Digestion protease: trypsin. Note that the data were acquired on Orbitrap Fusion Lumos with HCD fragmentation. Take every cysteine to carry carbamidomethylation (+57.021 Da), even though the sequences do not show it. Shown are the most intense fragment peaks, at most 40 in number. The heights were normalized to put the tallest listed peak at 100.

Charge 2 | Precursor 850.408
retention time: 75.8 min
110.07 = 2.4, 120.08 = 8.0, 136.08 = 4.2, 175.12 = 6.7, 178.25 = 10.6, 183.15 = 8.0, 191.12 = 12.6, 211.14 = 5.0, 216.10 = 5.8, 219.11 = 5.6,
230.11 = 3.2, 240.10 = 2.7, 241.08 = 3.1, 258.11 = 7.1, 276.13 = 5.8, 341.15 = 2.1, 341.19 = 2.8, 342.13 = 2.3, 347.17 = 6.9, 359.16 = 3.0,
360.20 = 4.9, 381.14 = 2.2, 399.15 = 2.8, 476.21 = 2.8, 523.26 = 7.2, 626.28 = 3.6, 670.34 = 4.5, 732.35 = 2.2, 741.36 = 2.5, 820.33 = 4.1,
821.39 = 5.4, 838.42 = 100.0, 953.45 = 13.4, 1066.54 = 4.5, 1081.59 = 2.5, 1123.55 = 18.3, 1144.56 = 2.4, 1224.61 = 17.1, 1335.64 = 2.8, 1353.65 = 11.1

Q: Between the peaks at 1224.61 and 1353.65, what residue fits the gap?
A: Difference 129.04, in line with glutamate (E) (residue mass 129.04).

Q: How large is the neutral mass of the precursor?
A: That works out to 1698.801 Da: (m/z − 1.00728) × 2.

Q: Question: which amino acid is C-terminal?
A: Arginine, i.e. R.

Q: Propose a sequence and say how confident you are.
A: AFQETGLDPAFYANR
Estimated confidence: 99%

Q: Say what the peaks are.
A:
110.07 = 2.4 ?, 120.08 = 8.0 imm. F, 136.08 = 4.2 imm. Y, 175.12 = 6.7 y(1), 178.25 = 10.6 ?, 183.15 = 8.0 ?, 191.12 = 12.6 a(2), 211.14 = 5.0 ?, 216.10 = 5.8 ?, 219.11 = 5.6 b(2),
230.11 = 3.2 int QE-CO, 240.10 = 2.7 int QE-H2O, 241.08 = 3.1 ?, 258.11 = 7.1 int QE, 276.13 = 5.8 int FQ, 341.15 = 2.1 int QET-H2O, 341.19 = 2.8 ?, 342.13 = 2.3 ?, 347.17 = 6.9 b(3), 359.16 = 3.0 int QET,
360.20 = 4.9 y(3), 381.14 = 2.2 ?, 399.15 = 2.8 ?, 476.21 = 2.8 b(4), 523.26 = 7.2 y(4), 626.28 = 3.6 ?, 670.34 = 4.5 y(5), 732.35 = 2.2 y(13)-H2O++, 741.36 = 2.5 y(6), 820.33 = 4.1 ?,
821.39 = 5.4 y(7)-NH3, 838.42 = 100.0 y(7), 953.45 = 13.4 y(8), 1066.54 = 4.5 y(9), 1081.59 = 2.5 ?, 1123.55 = 18.3 y(10), 1144.56 = 2.4 ?, 1224.61 = 17.1 y(11), 1335.64 = 2.8 y(12)-H2O, 1353.65 = 11.1 y(12)

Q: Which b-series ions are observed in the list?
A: b2, b3 and b4.

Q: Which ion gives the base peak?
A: Ion y(7) is the peak at m/z 838.42: the last 7 residues (PAFYANR), charge 1+.

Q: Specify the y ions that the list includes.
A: y1, y3, y4, y5, y6, y7, y8, y9, y10, y11 and y12.

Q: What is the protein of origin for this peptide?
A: Radical SAM (Moth_0554, Q2RL05), residues 541 to 555 (shared; other genes: 3).